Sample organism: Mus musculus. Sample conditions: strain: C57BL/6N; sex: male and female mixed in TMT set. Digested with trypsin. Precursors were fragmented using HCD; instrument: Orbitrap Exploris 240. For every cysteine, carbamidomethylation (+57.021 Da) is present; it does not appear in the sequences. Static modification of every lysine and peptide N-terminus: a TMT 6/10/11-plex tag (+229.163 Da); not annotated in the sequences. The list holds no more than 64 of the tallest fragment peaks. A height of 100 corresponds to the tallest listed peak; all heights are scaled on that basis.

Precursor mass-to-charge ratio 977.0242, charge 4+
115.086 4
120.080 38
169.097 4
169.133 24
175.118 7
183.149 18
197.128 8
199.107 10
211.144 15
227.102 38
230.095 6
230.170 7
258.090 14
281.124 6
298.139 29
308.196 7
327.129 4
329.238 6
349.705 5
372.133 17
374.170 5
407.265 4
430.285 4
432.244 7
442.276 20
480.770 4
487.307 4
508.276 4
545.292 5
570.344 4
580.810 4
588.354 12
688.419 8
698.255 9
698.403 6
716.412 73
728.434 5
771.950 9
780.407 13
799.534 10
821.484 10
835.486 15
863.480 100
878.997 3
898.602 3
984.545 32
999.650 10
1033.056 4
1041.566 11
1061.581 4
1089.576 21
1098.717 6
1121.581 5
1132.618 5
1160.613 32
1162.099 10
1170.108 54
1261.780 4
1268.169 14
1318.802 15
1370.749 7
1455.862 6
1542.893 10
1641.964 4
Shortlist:
1) VTGTQFPEAPLPVPCNPNDVSHGYVTVKPGIR	0.99
Mods: only the fixed ones
Precursor error: -0.9 ppm
Bonds covered: 25 of 31
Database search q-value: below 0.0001
Species: Mus musculus
Measured neutral mass: 3904.068 Da
Order not fixed by the main ion series: P7-E8, P10-L11, P12-V13, P17-N18, P29-I31
Assigned peaks: 120.080 imm. F, 169.097 internal-AP, 169.133 internal-PV-CO, 175.118 y1, 183.149 internal-PL-CO, 197.128 internal-PV, 199.107 internal-PE-CO, 211.144 internal-PL, 227.102 internal-PE, 230.095 internal-PC-CO, 230.170 cleaved tag, 258.090 internal-PC, 298.139 internal-PEA, 308.196 internal-PLP, 327.129 internal-PND, 329.238 b1, 372.133 internal-PCN, 374.170 internal-FPE, 407.265 internal-PLPV, 430.285 b2, 442.276 y4, 487.307 b3, 508.276 internal-PEAPL, 570.344 b4-H2O, 588.354 b4, 688.419 a5, 698.255 internal-PCNPND, 698.403 b5-H2O, 716.412 b5, 728.434 y11(2+), 771.950 y12(2+), 780.407 y19(3+), 799.534 y5, 821.484 y13(2+), 835.486 a6, 863.480 b6, 878.997 y14(2+), 898.602 y6, 984.545 y16(2+), 999.650 y7, 1033.056 y17-NH3(2+), 1041.566 y17(2+), 1061.581 a8, 1089.576 b8, 1098.717 y8, 1121.581 y18(2+), 1132.618 a9, 1160.613 b9, 1170.108 y19(2+), 1261.780 y9, 1268.169 y21(2+), 1318.802 y10, 1370.749 b11, 1455.862 y11, 1542.893 y12, 1641.964 y13